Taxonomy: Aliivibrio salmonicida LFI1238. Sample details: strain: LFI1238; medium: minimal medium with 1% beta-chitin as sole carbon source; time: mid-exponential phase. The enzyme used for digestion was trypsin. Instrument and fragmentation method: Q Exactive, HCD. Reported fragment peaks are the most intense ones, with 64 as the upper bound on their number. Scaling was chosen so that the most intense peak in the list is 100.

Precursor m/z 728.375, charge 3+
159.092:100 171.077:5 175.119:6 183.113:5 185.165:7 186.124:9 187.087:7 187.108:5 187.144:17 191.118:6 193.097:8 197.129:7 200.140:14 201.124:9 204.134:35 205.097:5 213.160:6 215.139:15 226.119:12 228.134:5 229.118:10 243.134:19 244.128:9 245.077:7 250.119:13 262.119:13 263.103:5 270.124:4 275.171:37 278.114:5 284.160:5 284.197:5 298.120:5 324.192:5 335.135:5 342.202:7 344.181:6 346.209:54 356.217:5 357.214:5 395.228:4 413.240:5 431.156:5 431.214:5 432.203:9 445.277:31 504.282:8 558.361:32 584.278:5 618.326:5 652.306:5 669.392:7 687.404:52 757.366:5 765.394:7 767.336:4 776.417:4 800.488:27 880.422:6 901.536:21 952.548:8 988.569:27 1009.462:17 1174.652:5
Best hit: IDKFNFDEWSTLELVAAGK
Probability: 99%
Lower-ranked matches: nothing close
Modified residues: none
Elemental formula: C101H151N23O31
Monoisotopic mass: 2182.0946 Da
Explained intensity: 82%
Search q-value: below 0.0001
Protein's organism: Aliivibrio salmonicida
Peak labels:
imm. W	159.092
int(LV-CO)	185.165
y2-H2O	186.124
y2-NH3	187.108
int(TL-CO)	187.144
int(TL-H2O)	197.129
a2	201.124
y2	204.134
int(LV)	213.160
int(TL)	215.139
b2	229.118
int(LE)	243.134
b4-NH3^2	244.128
int(DE)	245.077
int(FN)	262.119
int(FD)	263.103
y3	275.171
int(LVA)	284.197
int(ELV-H2O)	324.192
int(ELV)	342.202
int(TLE)	344.181
y4	346.209
int(LEL)	356.217
b3	357.214
int(ELVA)	413.240
int(DEW)	431.156
int(STLE)	431.214
b7-NH3^2	432.203
y5	445.277
b4	504.282
y6	558.361
b5	618.326
y7-H2O	669.392
y7	687.404
b6	765.394
y8	800.488
b7	880.422
y9	901.536
y10	988.569
b8	1009.462
y11	1174.652